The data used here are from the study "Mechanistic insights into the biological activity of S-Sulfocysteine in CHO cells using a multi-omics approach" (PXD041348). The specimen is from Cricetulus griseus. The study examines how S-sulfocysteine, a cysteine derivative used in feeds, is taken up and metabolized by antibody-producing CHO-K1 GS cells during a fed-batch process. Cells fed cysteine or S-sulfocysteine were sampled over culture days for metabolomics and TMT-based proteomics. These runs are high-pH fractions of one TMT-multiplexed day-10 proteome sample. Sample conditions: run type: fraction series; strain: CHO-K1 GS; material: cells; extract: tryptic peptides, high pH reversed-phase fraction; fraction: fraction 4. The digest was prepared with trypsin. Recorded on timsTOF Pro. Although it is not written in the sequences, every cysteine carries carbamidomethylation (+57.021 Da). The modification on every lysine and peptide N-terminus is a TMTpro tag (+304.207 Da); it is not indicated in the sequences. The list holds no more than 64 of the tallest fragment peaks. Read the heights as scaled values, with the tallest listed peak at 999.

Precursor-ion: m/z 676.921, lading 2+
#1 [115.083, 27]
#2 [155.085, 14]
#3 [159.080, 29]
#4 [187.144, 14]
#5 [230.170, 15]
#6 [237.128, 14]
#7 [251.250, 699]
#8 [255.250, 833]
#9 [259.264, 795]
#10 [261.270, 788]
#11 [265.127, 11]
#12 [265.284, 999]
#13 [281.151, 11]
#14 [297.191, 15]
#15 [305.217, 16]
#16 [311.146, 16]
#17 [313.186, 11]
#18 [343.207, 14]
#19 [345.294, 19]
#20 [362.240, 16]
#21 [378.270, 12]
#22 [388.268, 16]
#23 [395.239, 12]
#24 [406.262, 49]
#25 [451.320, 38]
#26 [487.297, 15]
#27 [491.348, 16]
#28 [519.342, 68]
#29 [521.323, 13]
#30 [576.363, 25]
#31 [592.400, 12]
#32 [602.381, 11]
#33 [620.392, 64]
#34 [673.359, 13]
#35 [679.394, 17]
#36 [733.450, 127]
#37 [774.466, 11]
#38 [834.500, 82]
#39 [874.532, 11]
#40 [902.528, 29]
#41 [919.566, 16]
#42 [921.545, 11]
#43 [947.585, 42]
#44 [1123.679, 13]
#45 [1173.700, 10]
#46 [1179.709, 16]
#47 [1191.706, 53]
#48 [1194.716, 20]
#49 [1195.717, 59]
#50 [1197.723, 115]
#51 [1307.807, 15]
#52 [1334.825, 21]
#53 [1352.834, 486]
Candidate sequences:
1. TLTGPQK 0.90
Modified residues: only the fixed ones | Chemical formula: C48[13C]14H107N11[15N]4O17 | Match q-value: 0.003 | Residues the ladder does not order: G4-P5
Peak identities:
1352.834,prec
733.450,y4
834.500,y5
519.342,b2
620.392,b3
406.262,b1
947.585,y6
451.320,y1
902.528,b6
305.217,tag ion
491.348,a2
592.400,a3
378.270,a1
602.381,b3-H2O
874.532,a6
774.466,b5